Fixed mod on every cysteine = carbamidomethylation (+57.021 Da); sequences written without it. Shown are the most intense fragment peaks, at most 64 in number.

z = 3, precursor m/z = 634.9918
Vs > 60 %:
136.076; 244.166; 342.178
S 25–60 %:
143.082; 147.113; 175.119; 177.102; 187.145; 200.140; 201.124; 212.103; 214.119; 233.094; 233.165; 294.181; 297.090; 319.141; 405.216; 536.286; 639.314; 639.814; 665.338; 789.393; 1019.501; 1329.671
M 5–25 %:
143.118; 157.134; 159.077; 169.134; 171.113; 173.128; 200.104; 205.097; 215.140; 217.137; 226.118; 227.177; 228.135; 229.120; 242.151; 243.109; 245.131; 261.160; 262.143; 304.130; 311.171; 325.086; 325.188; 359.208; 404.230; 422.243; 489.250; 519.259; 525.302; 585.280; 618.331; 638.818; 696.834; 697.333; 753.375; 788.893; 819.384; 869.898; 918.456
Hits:
* AAGFNLPNVTVEDQGKN[+0.9840]K	0.80
* AAGFNLPNVTVEDQ[+0.9840]GKNK	0.05
Protein match: Small ribosomal subunit protein eS17 (rps-17, O01692); Residues: 111-128; Protein's organism: Caenorhabditis elegans; Observed mass: 1901.954 Da
Peaks accounted for (first sequence):
mz,ion
143.08,b_2
147.11,y_1
200.10,b_3
262.14,y_2
665.34,y_12++
819.38,y_7
918.46,y_8
1019.50,y_9
1329.67,y_12

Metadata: Species in the dataset: Caenorhabditis elegans and Homo sapiens. The study examines how metazoan cells clear proteins made by stop codon readthrough into the 3′UTR, involving the BAG6 chaperone complex and the ribosome collision sensor GCN1. Proteomics covers affinity pull-downs (GFP-Trap interactome and mRNA pull-down of a YFP reporter) from C. elegans and samples from human HEK293 cells. Cleavage enzyme: trypsin. Fragmentation was carried out by HCD, with Q Exactive HF as the instrument.